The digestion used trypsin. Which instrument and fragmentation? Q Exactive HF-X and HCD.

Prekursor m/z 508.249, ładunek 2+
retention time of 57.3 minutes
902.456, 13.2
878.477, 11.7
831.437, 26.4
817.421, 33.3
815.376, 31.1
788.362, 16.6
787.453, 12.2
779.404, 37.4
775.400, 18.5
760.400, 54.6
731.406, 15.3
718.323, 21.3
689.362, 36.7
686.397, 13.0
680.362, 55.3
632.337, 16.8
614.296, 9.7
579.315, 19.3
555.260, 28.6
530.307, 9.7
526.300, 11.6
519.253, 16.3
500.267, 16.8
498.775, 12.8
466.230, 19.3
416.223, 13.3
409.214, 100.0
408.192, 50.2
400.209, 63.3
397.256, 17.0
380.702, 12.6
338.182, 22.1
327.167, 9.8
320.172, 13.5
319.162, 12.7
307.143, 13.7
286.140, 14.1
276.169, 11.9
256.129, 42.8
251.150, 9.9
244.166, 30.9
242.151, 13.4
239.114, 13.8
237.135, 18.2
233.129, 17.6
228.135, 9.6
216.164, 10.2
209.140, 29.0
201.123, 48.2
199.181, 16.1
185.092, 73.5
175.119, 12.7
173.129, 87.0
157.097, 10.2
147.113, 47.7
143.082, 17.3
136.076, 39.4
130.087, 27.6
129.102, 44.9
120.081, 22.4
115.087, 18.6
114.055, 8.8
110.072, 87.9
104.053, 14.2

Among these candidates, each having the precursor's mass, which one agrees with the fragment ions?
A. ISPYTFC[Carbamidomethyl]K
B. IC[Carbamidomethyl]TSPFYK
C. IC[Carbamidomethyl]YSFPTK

Candidate A.

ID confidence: 99%
Ion assignments: imm. F 120.081; y1-H2O 129.102; y1-NH3 130.087; imm. Y 136.076; y1 147.113; a2 173.129; b2 201.123; y2 307.143; y6 2+ 408.192; y4 555.260; y5 718.323; y6 815.376